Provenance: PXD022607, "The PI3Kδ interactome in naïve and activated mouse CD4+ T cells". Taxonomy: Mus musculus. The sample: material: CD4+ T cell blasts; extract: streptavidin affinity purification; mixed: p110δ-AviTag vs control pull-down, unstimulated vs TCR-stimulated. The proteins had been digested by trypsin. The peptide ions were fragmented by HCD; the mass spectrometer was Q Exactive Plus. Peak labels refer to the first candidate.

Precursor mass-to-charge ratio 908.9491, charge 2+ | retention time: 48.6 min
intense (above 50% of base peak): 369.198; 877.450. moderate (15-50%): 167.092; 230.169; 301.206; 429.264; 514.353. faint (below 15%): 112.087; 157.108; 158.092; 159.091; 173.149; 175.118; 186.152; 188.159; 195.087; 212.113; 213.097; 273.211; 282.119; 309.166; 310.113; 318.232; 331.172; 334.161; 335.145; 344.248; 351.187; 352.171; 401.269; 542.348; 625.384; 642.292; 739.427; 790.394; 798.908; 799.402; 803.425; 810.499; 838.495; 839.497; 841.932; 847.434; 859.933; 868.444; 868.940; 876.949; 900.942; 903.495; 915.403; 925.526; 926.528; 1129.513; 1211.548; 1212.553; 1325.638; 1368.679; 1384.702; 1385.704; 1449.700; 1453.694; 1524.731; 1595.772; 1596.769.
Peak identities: imm(R-NH3) (112.09); y1-H2O (157.11); y1-NH3 (158.09); imm(W) (159.09); y1 (175.12); cleaved tag (230.17); a1 (273.21); internal-DH[Carbamidomethyl]-CO (282.12); b1 (301.21); internal-DH[Carbamidomethyl] (310.11); y2-H2O (351.19); y2-NH3 (352.17); y2 (369.20); a2 (401.27); b2 (429.26); a3 (514.35); b3 (542.35); b4-CH4SO (625.38); y5 (642.29); b5-CH4SO (739.43); b5 (803.43); b6-CH4SO (838.50); b6-CH4SO isotope (839.50); precursor-CH4SO++ (876.95); y7 (915.40); b7-CH4SO (925.53); y10-CH4SO (1211.55); b11-CH4SO (1384.70)
Peptide call: [TMT6plex]-AQIM[Oxidation]NVSWSADH[Carbamidomethyl]R
Match confidence: 90%
Alternative assignments: none
Calculated mass: 1815.8889 Da; Taxon: Mus musculus; Precursor neutral mass: 1815.884 Da; Stretches of unproven order: M4-N5, S7-W8, S9-D11